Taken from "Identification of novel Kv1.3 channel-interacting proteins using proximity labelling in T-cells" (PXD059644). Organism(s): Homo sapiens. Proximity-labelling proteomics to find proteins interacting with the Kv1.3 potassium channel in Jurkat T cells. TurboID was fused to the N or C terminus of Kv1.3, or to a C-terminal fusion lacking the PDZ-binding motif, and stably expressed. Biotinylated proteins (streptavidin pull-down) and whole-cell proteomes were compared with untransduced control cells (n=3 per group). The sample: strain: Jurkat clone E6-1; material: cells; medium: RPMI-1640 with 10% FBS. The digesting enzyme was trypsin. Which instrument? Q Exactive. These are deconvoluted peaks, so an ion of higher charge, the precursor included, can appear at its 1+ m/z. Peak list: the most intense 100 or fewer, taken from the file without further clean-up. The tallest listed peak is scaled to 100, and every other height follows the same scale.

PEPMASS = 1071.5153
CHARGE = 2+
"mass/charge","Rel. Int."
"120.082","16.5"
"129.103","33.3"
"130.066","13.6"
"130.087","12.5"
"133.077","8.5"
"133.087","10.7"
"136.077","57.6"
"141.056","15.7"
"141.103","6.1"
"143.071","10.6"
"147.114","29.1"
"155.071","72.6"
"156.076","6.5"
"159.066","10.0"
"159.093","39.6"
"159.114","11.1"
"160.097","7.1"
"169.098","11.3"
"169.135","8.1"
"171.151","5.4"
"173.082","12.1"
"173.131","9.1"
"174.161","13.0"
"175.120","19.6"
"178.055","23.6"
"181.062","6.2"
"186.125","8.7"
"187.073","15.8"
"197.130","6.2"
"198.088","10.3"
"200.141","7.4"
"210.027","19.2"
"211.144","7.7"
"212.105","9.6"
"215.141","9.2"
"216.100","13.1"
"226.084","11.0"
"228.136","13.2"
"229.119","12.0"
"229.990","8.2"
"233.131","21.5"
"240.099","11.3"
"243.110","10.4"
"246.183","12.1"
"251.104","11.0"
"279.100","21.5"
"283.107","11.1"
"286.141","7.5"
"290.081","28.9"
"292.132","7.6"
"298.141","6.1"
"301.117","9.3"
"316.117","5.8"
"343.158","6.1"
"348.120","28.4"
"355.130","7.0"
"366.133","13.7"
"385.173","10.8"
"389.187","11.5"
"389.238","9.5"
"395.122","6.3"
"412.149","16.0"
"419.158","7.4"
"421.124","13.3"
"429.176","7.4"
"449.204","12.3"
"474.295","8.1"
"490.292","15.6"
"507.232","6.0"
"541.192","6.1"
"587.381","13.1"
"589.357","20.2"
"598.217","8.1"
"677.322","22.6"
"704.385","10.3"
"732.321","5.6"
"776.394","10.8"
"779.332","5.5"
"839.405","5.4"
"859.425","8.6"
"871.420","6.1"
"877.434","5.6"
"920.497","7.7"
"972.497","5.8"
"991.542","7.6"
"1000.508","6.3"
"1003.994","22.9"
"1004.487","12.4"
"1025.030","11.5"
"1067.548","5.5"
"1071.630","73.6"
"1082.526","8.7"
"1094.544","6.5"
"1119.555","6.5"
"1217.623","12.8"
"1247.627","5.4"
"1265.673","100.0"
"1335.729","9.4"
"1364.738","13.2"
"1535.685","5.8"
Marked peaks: 147.11 (y1 +K); 389.24 (y3 +LE); 490.29 (y4 +T); 589.36 (y5 +V); 704.39 (y6 +D); 1067.55 (y9 +SYI); 1265.67 (y11 +PT); 1364.74 (y12 +V); 243.11 (b2 +QN); 429.18 (b4 +GE); 129.10 (y1-H2O); 130.09 (y1-NH3); 226.08 (b2-NH3); 283.11 (b3-NH3); 412.15 (b4-NH3); 541.19 (b5-NH3); 598.22 (b6-NH3); 1535.69 (b14-H2O); 286.14 (int(PTS)); 301.12 (int(NGE)); 316.12 (int(GEE)); 449.20 (int(EGYV)); 677.32 (int(PTSYID)); 136.08 (imm. Y)
Best match: QNGEEGYVPTSYIDVTLEK
Match confidence: secure
Chemical formula: C94H144N22O35 | Precursor error: -0.2 ppm | Matched intensity: 31% | Backbone bonds with an ion: 10 of 18 | Source protein: Formin-binding protein 1-like (FNBP1L, Q5T0N5) | Organism: Homo sapiens | Precursor neutral mass: 2141.016 Da